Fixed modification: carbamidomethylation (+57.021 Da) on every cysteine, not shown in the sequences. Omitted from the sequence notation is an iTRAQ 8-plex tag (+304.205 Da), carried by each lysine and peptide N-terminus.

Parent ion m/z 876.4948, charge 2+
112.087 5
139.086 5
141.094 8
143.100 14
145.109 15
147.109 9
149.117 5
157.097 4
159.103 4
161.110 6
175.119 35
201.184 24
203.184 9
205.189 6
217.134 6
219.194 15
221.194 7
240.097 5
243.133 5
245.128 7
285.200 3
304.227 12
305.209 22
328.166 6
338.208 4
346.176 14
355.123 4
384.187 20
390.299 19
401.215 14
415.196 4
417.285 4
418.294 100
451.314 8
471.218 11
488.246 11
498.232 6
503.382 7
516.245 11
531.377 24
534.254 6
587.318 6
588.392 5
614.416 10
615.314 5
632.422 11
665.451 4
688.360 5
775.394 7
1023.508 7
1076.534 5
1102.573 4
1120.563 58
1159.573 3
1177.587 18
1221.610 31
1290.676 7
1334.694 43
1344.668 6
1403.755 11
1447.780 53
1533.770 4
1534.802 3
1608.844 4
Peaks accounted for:
175.119  y1
401.215  y3
488.246  y4
587.318  y5
688.360  y6
775.394  y7
1023.508  y9
1120.563  y10
1221.610  y11
1334.694  y12
418.294  b1
531.377  b2
632.422  b3
384.187  y3-NH3
471.218  y4-NH3
614.416  b3-H2O
390.299  a1
503.382  a2
217.134  int PF-CO
245.128  int PF
328.166  int TPF-H2O
346.176  int TPF
534.254  int PFTST
112.087  Imm-R-NH3
Proposed peptides:
- LITPFTSTVSPER [high, 99%]
Mass error: -1.2 ppm; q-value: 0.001; Source protein: CSC1/OSCA1-like cytosolic domain-containing protein (PHATRDRAFT_43746, B7FTB6); Location: 564-576; Protein's organism: Phaeodactylum tricornutum; Stretches of unproven order: F5-T6, P11-E12

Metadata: The biological material was derived from Phaeodactylum tricornutum. Experimental condition: material: cells. Enzyme used for proteolysis: trypsin. Run on LTQ Orbitrap Velos.